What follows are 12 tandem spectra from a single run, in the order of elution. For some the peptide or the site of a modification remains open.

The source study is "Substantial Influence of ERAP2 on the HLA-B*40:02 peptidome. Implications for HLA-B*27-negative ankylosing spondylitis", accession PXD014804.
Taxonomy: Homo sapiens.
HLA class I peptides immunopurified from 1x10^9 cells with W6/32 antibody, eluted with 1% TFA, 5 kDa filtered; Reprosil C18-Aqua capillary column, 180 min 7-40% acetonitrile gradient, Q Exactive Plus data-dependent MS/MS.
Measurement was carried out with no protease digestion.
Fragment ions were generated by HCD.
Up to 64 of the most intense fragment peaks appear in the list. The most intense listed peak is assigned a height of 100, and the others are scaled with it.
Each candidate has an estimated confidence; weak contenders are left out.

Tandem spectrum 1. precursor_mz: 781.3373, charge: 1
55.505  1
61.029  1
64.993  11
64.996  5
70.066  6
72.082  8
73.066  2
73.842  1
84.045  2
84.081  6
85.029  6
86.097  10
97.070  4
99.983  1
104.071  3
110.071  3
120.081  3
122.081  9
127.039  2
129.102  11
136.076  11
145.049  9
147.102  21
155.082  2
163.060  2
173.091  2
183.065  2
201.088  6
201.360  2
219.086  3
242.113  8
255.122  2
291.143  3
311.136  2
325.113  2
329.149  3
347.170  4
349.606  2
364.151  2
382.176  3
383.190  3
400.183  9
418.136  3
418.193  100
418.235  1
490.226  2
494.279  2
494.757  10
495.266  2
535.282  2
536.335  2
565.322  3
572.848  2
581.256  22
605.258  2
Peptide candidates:
1) AEYPGSSA (90%)
Modifications: none
Molecular formula: C33H48N8O14
Explained intensity: 49%
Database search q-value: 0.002
Source protein: HEAT repeat-containing protein 1 (HEATR1, Q9H583)
Residues: 204-211
Peak annotations:
- 70.066: imm P
- 84.045: imm E-H2O
- 136.076: imm Y
- 155.082: internal PG
- 173.091: a2
- 201.088: b2
- 242.113: internal PGS
- 329.149: internal PGSS
- 364.151: b3
- 400.183: y5-H2O
- 418.193: y5
- 581.256: y6
- 605.258: b6

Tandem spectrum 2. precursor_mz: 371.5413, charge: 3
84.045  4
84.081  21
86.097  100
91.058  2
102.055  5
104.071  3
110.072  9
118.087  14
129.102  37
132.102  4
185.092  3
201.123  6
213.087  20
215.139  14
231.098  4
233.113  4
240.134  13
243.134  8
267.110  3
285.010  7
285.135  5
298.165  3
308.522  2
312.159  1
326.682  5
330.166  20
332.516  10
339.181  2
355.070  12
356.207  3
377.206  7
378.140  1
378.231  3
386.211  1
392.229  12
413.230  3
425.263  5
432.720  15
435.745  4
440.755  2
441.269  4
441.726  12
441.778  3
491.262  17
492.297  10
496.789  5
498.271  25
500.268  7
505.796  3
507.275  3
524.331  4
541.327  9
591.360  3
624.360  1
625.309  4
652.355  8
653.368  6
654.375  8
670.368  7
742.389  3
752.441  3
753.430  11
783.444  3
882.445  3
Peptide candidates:
1) IEKKFHPDV (99%)
Modifications: none
Molecular formula: C52H81N13O14
Explained intensity: 56%
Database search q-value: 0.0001
Source protein: Ubiquitin-conjugating enzyme E2 T (UBE2T, Q9NPD8)
Residues: 189-197
Peak annotations:
- 84.045: imm E-H2O
- 84.081: imm K-NH3
- 86.097: imm L/I
- 102.055: imm E
- 110.072: imm H
- 118.087: y1
- 185.092: internal PD-CO
- 213.087: internal PD
- 215.139: a2
- 233.113: y2
- 243.134: b2
- 285.135: internal FH
- 312.159: y3-H2O
- 330.166: y3
- 392.229: b6^2
- 413.230: internal KFH
- 435.745: y7^2
- 440.755: b7^2
- 491.262: y8-H2O^2
- 498.271: b8^2
- 500.268: y8^2
- 541.327: internal KKFH
- 742.389: y6
- 783.444: b6

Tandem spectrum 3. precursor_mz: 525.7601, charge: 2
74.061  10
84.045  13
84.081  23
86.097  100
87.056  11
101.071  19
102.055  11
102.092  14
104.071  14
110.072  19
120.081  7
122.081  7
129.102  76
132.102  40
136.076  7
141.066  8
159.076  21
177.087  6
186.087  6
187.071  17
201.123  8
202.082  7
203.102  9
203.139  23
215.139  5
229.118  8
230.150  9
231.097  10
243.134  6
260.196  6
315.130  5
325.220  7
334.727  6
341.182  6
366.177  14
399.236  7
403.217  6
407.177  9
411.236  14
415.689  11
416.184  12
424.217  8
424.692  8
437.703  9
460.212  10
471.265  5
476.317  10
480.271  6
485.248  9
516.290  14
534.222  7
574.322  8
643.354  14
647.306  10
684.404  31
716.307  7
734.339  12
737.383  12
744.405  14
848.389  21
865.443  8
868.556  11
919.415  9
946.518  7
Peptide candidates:
1) M[Oxidation]EKEISNAL (99%)
Modifications: oxidation on M1
Molecular formula: C43H75N11O17S
Explained intensity: 38%
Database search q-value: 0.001
Source protein: Sentrin-specific protease 2 (SENP2, Q9HC62)
Residues: 372-380
Peak annotations:
- 84.045: imm E-H2O
- 84.081: imm K-NH3
- 86.097: imm L/I
- 87.056: imm N
- 102.055: imm E
- 132.102: y1
- 203.139: y2
- 341.182: b3-CH4SO
- 415.689: b7-H2O^2
- 416.184: b7-NH3^2
- 424.692: b7^2
- 460.212: b8^2
- 534.222: b4
- 647.306: b5
- 734.339: b6
- 848.389: b7
- 919.415: b8
Probable second peptide in the scan: GEQYDQAKL [z=2] - b2 187.071, y2 260.196, b3 315.130, y5 574.322, y6 737.383, y7 865.443

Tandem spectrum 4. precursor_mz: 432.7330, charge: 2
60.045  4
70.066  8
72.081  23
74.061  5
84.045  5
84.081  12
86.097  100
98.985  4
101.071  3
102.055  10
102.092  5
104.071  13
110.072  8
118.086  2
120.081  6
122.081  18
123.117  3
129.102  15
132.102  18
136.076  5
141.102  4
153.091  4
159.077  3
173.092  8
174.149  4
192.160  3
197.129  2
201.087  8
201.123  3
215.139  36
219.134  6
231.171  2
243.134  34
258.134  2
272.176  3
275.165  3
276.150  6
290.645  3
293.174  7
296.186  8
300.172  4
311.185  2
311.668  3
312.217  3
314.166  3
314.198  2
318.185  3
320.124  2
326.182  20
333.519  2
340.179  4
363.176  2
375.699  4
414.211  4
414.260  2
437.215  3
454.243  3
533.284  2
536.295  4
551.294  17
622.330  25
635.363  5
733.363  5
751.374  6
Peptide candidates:
1) LEAPQHGL (99%)
Modifications: none
Molecular formula: C38H61N11O12
Explained intensity: 60%
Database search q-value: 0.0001
Source protein: FGFR1 oncogene partner 2 (FGFR1OP2, Q9NVK5)
Residues: 153-160
Peak annotations:
- 70.066: imm P
- 84.045: imm E-H2O
- 86.097: imm L/I
- 101.071: imm Q
- 102.055: imm E
- 110.072: imm H
- 132.102: y1
- 173.092: internal EA-CO
- 201.087: internal EA
- 215.139: a2
- 243.134: b2
- 276.150: y5^2
- 311.668: y6^2
- 326.182: y3
- 363.176: internal PQH
- 437.215: y4-NH3
- 454.243: y4
- 551.294: y5
- 622.330: y6
- 733.363: b7
- 751.374: y7

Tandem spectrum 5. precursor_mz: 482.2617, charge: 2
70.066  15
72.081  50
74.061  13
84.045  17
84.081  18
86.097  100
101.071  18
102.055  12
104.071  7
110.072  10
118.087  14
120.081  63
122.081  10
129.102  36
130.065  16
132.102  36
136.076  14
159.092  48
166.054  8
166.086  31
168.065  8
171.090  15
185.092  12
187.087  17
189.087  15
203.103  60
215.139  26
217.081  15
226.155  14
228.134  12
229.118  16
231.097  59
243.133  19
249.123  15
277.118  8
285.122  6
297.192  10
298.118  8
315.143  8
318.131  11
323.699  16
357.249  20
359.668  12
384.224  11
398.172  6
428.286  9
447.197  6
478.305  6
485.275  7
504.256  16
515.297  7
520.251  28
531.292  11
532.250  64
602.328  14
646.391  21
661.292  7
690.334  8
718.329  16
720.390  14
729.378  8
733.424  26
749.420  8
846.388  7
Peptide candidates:
1) TESPAKFAL (98%)
Modifications: none
Molecular formula: C44H70N10O14
Explained intensity: 40%
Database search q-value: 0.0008
Source protein: Ras association domain-containing protein 3 (RASSF3, Q86WH2)
Residues: 135-143
Peak annotations:
- 70.066: imm P
- 74.061: a1
- 84.045: imm E-H2O
- 84.081: imm K-NH3
- 86.097: imm L/I
- 102.055: imm E
- 120.081: imm F
- 132.102: y1
- 203.103: a2
- 231.097: b2
- 297.192: internal PAK
- 318.131: b3
- 323.699: y6^2
- 384.224: internal SPAK
- 478.305: y4
- 515.297: internal PAKFA
- 646.391: y6
- 733.424: y7

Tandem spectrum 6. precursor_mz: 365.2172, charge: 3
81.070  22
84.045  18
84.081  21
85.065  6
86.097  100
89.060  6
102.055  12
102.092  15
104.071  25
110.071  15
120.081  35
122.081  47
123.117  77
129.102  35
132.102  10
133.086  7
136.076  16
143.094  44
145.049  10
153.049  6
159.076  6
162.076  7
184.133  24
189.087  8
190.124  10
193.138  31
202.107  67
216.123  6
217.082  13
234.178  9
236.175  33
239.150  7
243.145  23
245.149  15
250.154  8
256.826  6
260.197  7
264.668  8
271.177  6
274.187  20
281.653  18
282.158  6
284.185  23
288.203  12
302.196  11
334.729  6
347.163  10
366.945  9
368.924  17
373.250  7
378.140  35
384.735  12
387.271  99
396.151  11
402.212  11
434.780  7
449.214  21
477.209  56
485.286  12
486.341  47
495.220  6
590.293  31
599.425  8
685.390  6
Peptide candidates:
1) EEHVLVVRL (99%)
Modifications: none
Molecular formula: C49H84N14O14
Explained intensity: 35%
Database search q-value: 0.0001
Source protein: Sphingomyelin phosphodiesterase 4 (SMPD4, Q9NXE4)
Residues: 363-371
Peak annotations:
- 84.045: imm E-H2O
- 86.097: imm L/I
- 102.055: a1
- 110.071: imm H
- 132.102: y1
- 271.177: y2-NH3
- 288.203: y2
- 378.140: b3-H2O
- 387.271: y3
- 396.151: b3
- 477.209: b4-H2O
- 486.341: y4
- 495.220: b4
- 590.293: b5-H2O
- 599.425: y5

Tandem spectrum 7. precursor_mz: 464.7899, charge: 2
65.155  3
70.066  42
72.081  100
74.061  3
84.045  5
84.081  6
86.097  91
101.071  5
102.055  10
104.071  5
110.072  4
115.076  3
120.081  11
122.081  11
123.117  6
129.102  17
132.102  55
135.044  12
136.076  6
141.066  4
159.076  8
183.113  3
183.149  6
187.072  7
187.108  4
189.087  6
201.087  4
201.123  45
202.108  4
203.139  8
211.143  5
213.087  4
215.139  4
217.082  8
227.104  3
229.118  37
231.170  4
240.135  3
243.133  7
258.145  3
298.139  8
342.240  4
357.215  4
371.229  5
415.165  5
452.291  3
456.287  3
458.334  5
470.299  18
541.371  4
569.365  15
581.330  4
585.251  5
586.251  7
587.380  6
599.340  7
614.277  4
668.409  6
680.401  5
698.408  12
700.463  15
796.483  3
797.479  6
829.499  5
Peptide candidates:
1) VELEKVVL (75%)
2) DLIEKVVI (15%)
3) VEIEKVVL (10%)
Peak annotations (top candidate):
- 72.081: imm V
- 84.045: imm E-H2O
- 84.081: imm K-NH3
- 86.097: imm L/I
- 102.055: imm E
- 132.102: y1
- 201.123: a2
- 215.139: internal EL-CO
- 229.118: b2
- 231.170: y2
- 240.135: internal EK-H2O
- 243.133: internal EL
- 258.145: internal EK
- 357.215: internal EKV
- 371.229: internal LEK
- 458.334: y4
- 470.299: internal LEKV
- 569.365: y5-H2O
- 581.330: b5-H2O
- 587.380: y5
- 599.340: b5
- 680.401: b6-H2O
- 698.408: b6
- 700.463: y6
- 797.479: b7
- 829.499: y7

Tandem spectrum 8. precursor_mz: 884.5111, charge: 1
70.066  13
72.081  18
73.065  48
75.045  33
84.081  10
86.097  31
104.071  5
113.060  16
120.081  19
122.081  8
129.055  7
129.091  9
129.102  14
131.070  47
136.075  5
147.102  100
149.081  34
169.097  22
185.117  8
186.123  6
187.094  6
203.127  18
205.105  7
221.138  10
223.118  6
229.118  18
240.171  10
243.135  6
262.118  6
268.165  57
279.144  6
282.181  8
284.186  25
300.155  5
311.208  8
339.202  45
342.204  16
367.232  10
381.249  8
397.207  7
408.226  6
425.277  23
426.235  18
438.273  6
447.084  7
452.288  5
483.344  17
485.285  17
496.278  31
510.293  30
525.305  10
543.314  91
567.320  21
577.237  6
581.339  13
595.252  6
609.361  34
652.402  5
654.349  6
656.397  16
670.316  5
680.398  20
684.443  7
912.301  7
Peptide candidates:
1) VELPAVASV (99%)
Modifications: none
Molecular formula: C40H69N9O13
Explained intensity: 38%
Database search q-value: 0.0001
Source protein: Polyhomeotic-like protein 3 (PHC3, Q8NDX5)
Residues: 638-646
Peak annotations:
- 70.066: imm P
- 72.081: imm V
- 86.097: imm L/I
- 229.118: b2
- 268.165: internal PAV
- 282.181: internal LPA
- 339.202: internal PAVA
- 342.204: b3
- 381.249: internal LPAV
- 426.235: internal PAVAS
- 510.293: b5
- 525.305: y6-H2O
- 543.314: y6
- 609.361: b6
- 652.402: a7
- 656.397: y7
- 680.398: b7

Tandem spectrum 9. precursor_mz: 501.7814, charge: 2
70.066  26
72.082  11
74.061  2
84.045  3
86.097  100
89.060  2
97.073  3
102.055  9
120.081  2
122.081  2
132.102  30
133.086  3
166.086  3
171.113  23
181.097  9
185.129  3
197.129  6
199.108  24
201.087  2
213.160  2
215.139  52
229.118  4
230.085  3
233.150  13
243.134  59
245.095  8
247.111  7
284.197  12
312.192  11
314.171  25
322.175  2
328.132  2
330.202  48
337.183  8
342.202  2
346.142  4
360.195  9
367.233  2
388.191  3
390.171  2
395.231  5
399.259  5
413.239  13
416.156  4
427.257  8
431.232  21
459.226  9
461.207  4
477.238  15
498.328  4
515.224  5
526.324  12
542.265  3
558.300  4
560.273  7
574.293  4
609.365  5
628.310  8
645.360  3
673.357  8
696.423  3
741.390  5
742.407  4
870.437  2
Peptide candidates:
1) LEALVM[Oxidation]PTL (99%)
Modifications: oxidation on M6
Molecular formula: C45H79N9O14S
Explained intensity: 85%
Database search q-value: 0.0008
Source protein: Serine/threonine-protein phosphatase 2A 65 kDa regulatory subunit A alpha isoform (PPP2R1A, P30153)
Residues: 240-248
Peak annotations:
- 70.066: imm P
- 72.082: imm V
- 74.061: imm T
- 84.045: imm E-H2O
- 86.097: imm L/I
- 102.055: imm E
- 132.102: y1
- 171.113: internal PT-CO
- 181.097: internal PT-H2O
- 185.129: internal AL
- 199.108: internal PT
- 201.087: internal EA
- 213.160: internal LV
- 215.139: a2
- 233.150: y2
- 243.134: b2
- 245.095: internal M[Oxidation]P
- 247.111: internal VM[Oxidation]
- 284.197: internal ALV
- 312.192: y3-H2O
- 314.171: b3
- 328.132: internal M[Oxidation]PT-H2O
- 330.202: y3
- 346.142: internal M[Oxidation]PT
- 360.195: internal LVM[Oxidation]
- 399.259: a4
- 413.239: y4-CH4SO
- 427.257: b4
- 431.232: internal ALVM[Oxidation]
- 459.226: y4-H2O
- 477.238: y4
- 498.328: a5
- 526.324: b5
- 558.300: y5-H2O
- 645.360: a6
- 673.357: b6

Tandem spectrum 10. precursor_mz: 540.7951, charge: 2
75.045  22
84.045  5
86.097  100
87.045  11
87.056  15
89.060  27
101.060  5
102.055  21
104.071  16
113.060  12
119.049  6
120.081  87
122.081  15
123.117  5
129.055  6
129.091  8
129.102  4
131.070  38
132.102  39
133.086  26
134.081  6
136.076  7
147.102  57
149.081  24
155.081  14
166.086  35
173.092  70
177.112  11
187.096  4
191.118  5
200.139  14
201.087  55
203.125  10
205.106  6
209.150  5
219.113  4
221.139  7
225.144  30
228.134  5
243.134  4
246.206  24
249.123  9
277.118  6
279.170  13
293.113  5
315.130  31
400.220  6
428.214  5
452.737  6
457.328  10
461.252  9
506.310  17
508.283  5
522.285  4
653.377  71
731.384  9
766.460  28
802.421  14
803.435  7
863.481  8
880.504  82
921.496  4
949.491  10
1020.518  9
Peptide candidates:
1) AENLFRAFL (99%)
Modifications: none
Molecular formula: C51H77N13O13
Explained intensity: 59%
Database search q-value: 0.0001
Source protein: DNA-dependent protein kinase catalytic subunit (PRKDC, P78527)
Residues: 193-201
Peak annotations:
- 84.045: imm E-H2O
- 86.097: imm L/I
- 87.056: imm N
- 102.055: imm E
- 120.081: imm F
- 132.102: y1
- 173.092: a2
- 191.118: internal AF-CO
- 200.139: internal NL-CO
- 201.087: b2
- 219.113: internal AF
- 228.134: internal NL
- 279.170: y2
- 315.130: b3
- 400.220: a4
- 428.214: b4
- 506.310: y4
- 522.285: internal FRAF
- 653.377: y5
- 731.384: b6
- 766.460: y6
- 802.421: b7
- 863.481: y7-NH3
- 880.504: y7
- 921.496: a8
- 949.491: b8

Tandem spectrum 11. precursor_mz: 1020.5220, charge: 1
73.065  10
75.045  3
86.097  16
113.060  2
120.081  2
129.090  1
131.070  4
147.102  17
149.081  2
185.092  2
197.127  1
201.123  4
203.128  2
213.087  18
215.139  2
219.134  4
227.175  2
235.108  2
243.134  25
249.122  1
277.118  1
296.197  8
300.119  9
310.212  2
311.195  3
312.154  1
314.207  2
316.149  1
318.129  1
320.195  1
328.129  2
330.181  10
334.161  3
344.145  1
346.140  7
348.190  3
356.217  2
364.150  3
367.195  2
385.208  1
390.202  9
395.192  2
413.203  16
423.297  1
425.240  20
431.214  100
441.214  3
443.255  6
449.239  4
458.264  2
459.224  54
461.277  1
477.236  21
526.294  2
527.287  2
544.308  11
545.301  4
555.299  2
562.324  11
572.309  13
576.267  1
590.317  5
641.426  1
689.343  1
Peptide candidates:
1) IEFSIPDSL (99%)
Modifications: none
Molecular formula: C47H73N9O16
Explained intensity: 72%
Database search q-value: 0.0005
Source protein: Adenylate kinase 2, mitochondrial (AK2, P54819)
Residues: 126-134
Peak annotations:
- 86.097: imm L/I
- 120.081: imm F
- 185.092: internal PD-CO
- 201.123: y2-H2O
- 213.087: internal PD
- 215.139: a2
- 219.134: y2
- 235.108: internal FS
- 243.134: b2
- 249.122: internal EF-CO
- 277.118: internal EF
- 300.119: internal PDS
- 316.149: y3-H2O
- 330.181: internal FSI-H2O
- 334.161: y3
- 346.140: internal EFS-H2O
- 348.190: internal FSI
- 364.150: internal EFS
- 390.202: b3
- 413.203: y4-H2O
- 431.214: y4
- 449.239: a4
- 459.224: b4-H2O
- 477.236: b4
- 562.324: a5
- 572.309: b5-H2O
- 590.317: b5

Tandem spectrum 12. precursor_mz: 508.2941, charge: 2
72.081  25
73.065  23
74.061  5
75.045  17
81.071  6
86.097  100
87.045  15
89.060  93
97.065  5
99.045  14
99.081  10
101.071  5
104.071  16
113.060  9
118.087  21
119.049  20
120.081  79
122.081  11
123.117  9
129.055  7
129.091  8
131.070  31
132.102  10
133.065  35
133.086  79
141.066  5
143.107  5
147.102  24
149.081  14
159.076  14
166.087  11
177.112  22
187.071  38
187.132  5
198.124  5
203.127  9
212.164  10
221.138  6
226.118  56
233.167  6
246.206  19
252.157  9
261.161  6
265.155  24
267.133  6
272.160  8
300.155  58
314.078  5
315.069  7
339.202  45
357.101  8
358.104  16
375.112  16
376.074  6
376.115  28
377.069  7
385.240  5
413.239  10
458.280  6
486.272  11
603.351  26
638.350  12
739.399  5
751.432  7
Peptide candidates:
1) GELLPQIFV (99%)
Modifications: none
Molecular formula: C49H78N10O13
Explained intensity: 39%
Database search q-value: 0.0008
Source protein: Armadillo repeat-containing protein 8 (ARMC8, Q8IUR7)
Residues: 233-241
Peak annotations:
- 72.081: imm V
- 86.097: imm L/I
- 101.071: imm Q
- 118.087: y1
- 120.081: imm F
- 159.076: a2
- 187.071: b2
- 265.155: y2
- 272.160: a3
- 300.155: b3
- 339.202: internal LPQ
- 413.239: b4
- 486.272: internal PQIF
- 603.351: y5
- 638.350: b6
- 751.432: b7